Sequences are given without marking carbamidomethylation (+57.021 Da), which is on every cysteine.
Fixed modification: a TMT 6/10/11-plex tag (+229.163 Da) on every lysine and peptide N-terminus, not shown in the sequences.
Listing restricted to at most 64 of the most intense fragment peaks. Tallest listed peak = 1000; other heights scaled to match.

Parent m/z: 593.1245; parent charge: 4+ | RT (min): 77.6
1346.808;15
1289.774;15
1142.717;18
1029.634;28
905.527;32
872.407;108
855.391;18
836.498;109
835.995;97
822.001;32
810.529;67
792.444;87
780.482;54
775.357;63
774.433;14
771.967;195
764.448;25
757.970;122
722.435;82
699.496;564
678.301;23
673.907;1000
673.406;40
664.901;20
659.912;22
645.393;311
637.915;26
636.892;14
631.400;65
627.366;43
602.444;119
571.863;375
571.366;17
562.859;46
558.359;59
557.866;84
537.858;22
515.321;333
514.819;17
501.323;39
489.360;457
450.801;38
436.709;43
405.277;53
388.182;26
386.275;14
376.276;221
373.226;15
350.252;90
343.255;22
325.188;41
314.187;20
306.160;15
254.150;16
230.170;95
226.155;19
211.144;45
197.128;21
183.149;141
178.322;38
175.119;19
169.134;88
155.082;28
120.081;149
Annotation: Imm-F at 120.081, internal-GP at 155.082, internal-PV-CO at 169.134, internal-PI-CO at 183.149, internal-PV at 197.128, internal-PI at 211.144, cleaved tag at 230.170, internal-GPV at 254.150, internal-PVQ at 325.188, b1 at 343.255, y4^2 at 350.252, y1 at 376.276, b3^2 at 386.275, b4^2 at 450.801, y2 at 489.360, b5^2 at 515.321, b6-H2O^2 at 562.859, b6^2 at 571.863, y3 at 602.444, b7^2 at 645.393, b8-H2O^2 at 664.901, b8^2 at 673.907, y4 at 699.496, b9^2 at 722.435, b10^2 at 771.967, y5-NH3 at 810.529, b11^2 at 835.995, b11^2 isotope at 836.498, b5 at 1029.634, b6 at 1142.717, b8 at 1346.808
Suggested sequence: IAKEEIFGPVQPILK (confident, 99%)
Modifications: only the fixed ones
Precursor mass error: -0.6 ppm
Intensity explained: 79%
Cleavages seen: 13 of 14
Taxon: Homo sapiens
Order not fixed by the main ion series: A2-K3

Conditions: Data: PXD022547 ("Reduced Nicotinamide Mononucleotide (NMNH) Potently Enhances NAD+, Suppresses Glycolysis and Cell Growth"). Taxon: Homo sapiens. Recorded for this sample: material: cultured cells. The proteins underwent trypsin digestion. Spectra were recorded on Orbitrap Fusion Lumos using HCD fragmentation.